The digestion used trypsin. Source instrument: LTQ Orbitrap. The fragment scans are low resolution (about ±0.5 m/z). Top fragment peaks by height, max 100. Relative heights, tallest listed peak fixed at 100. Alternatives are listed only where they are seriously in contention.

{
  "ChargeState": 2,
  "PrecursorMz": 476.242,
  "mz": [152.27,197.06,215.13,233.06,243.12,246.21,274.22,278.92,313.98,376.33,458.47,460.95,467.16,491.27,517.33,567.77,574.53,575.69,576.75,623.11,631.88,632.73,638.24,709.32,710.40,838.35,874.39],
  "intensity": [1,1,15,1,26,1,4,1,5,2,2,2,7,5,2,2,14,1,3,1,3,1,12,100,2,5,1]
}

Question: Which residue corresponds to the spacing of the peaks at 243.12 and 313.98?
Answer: gap=70.86; residue=alanine (A); residue mass=71.04

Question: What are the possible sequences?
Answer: LEAFDAASK (confidence 99%)

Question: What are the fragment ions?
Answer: 376.33 -> y4, 491.27 -> y5, 638.24 -> y6, 709.32 -> y7, 838.35 -> y8, 243.12 -> b2, 313.98 -> b3, 215.13 -> a2, 467.16 -> precursor-18(2+), 710.40 -> y7 iso1

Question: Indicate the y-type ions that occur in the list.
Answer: y4, y5, y6, y7 and y8.

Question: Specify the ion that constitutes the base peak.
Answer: The peak at m/z 709.32 belongs to y7, i.e. the last 7 residues (AFDAASK), charge 1+.